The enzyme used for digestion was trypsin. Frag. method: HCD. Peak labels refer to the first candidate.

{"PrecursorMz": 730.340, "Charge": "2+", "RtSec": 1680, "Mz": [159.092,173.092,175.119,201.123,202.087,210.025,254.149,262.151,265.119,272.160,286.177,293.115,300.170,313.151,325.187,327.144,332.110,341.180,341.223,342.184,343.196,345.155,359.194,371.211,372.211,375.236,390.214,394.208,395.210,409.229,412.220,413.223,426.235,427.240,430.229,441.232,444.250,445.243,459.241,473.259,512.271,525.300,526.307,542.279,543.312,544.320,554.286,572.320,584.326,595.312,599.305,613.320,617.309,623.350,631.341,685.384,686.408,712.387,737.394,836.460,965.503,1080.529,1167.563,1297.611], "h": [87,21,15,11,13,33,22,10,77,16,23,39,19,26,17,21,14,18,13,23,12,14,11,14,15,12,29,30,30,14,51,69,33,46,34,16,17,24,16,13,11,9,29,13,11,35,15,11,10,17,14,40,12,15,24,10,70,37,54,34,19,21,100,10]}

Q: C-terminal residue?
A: R = arginine.

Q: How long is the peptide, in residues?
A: 12 residues in total.

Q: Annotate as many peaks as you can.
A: 175.119 [y(1)] | 262.151 [y(2)] | 265.119 [a(2)] | 293.115 [b(2)] | 332.110 [internal-ESD] | 375.236 [y(3)] | 623.350 [y(5)] | 737.394 [y(6)] | 836.460 [y(7)] | 965.503 [y(8)] | 1080.529 [y(9)] | 1167.563 [y(10)]

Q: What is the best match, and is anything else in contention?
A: YESDEVNTFLSR
ID confidence: 99%